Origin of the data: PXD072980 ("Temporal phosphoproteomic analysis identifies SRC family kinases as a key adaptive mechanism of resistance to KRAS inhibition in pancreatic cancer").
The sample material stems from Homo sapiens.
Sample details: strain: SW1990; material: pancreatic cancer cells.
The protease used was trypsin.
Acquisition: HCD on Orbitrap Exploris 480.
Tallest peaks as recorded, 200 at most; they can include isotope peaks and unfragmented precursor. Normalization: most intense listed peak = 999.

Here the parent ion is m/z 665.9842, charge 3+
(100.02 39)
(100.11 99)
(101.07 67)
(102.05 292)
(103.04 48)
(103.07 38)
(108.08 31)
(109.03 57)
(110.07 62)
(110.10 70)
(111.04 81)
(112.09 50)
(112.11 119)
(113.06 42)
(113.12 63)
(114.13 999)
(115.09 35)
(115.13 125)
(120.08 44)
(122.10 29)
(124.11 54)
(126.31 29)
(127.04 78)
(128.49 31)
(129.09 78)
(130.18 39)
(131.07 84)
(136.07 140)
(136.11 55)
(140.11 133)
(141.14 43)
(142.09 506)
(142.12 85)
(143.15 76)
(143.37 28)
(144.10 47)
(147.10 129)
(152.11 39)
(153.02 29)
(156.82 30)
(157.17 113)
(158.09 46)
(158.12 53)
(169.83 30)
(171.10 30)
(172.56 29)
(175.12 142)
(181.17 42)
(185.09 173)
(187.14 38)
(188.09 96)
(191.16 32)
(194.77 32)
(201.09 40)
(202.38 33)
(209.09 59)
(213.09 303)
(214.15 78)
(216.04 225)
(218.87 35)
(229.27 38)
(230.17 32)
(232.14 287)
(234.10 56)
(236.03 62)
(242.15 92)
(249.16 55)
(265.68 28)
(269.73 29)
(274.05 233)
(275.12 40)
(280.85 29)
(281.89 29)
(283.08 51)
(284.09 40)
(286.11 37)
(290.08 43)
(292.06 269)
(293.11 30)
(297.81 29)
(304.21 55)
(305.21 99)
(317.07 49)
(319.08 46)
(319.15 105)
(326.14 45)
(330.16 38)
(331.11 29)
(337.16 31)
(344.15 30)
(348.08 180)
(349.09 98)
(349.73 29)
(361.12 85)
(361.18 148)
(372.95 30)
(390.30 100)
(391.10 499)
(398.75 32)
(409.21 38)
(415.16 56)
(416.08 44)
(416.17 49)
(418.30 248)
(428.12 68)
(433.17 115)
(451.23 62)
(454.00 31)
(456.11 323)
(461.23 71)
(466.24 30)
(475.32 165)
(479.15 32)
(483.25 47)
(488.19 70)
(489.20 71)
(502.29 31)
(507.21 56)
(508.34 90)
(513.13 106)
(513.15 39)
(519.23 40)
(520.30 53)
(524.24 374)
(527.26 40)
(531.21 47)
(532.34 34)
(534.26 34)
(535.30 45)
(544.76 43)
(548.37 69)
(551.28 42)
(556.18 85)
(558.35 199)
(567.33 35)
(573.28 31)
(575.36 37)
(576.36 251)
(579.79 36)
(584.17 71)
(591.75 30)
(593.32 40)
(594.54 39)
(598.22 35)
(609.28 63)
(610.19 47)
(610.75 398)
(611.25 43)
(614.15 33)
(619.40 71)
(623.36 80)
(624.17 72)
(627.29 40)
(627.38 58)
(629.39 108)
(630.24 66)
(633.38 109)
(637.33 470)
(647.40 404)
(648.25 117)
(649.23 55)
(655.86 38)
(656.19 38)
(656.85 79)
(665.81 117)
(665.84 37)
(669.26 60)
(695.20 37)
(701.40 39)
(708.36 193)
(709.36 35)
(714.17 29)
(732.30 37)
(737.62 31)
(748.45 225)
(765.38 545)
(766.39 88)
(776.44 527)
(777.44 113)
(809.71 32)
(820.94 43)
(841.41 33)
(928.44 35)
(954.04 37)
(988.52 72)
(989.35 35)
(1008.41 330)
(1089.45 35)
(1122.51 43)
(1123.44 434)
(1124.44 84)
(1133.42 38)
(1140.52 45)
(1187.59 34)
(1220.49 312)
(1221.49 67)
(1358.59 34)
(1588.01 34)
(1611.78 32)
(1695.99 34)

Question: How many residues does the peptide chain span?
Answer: The peptide is 15 residues long.

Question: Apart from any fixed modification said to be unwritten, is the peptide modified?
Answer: Yes, as follows: a TMTpro tag on the N-terminus and phosphorylation on Y8.

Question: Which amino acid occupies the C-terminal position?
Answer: R (arginine).

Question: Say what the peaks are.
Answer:
* 175.12 = y1 +R
* 232.14 = y2 +G
* 361.18 = y3 +E
* 524.24 = y4 +Y
* 637.33 = y5 +L
* 708.36 = y6 +A
* 765.38 = y7 +G
* 1008.41 = y8 +Y[Phospho]
* 1123.44 = y9 +D
* 1220.49 = y10 +P
* 610.75 = y10(2+)
* 418.30 = b1 +[TMTpro]-I
* 475.32 = b2 +G
* 576.36 = b3 +T
* 647.40 = b4 +A
* 776.44 = b5 +E
* 988.52 = b7 +PD
* 158.09 = y1-NH3
* 344.15 = y3-NH3
* 558.35 = b3-H2O
* 629.39 = b4-H2O
* 390.30 = a1
* 548.37 = a3
* 619.40 = a4
* 748.45 = a5
* 185.09 = internal PD-CO
* 201.09 = internal AE
* 213.09 = internal PD
* 242.15 = internal GAL
* 293.11 = internal YE
* 416.08 = internal DY[Phospho]G
* 456.11 = internal PDY[Phospho]
* 513.13 = internal PDY[Phospho]G
* 584.17 = internal PDY[Phospho]GA
* 102.05 = Imm-E
* 112.09 = Imm-R-NH3
* 136.07 = Imm-Y
* 216.04 = Imm-Y(ph)
* 305.21 = cleaved tag
* 611.25 = y10(2+) 13C
* 709.36 = y6 13C
* 766.39 = y7 13C
* 777.44 = b5 13C
* 1124.44 = y9 13C
* 1221.49 = y10 13C

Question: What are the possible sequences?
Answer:
1. [TMTpro]-IGTAEPDY[Phospho]GALYEGR (prob. 99%)

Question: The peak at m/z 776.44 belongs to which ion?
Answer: The signal at m/z 776.44 corresponds to b5, namely the first 5 residues (IGTAE), charge 1+.